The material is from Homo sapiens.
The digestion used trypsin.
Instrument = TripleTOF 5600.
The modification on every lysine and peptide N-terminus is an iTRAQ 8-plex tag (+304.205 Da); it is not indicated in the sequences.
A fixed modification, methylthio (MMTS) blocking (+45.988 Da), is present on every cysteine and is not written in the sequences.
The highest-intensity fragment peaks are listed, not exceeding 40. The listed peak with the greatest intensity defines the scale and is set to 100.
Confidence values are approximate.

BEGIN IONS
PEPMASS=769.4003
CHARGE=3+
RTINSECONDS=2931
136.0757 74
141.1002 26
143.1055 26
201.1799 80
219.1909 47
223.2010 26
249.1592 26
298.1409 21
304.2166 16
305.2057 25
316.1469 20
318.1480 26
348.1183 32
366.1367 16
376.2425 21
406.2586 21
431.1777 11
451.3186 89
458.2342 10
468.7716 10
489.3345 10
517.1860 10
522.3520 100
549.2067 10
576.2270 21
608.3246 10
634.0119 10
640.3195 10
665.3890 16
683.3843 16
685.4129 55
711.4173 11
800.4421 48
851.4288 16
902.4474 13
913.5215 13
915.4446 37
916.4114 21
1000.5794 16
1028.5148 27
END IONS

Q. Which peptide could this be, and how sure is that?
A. TTGFGM[+15.9949]IYDSLDYAK (very strong, 99%)

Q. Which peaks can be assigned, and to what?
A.
136.0757  immonium Y
298.1409  internal DSL-H2O
316.1469  internal DSL
318.1480  internal GM[+15.9949]I
406.2586  b1
431.1777  internal DSLD
451.3186  y1
522.3520  y2
685.4129  y3
800.4421  y4
913.5215  y5
915.4446  b6
1028.5148  b7

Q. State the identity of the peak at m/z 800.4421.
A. The signal at m/z 800.4421 is annotated y4: the last 4 residues (DYAK), charge 1+.

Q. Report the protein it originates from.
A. Small ribosomal subunit protein eS24 (RPS24, P62847), residues 69 to 83.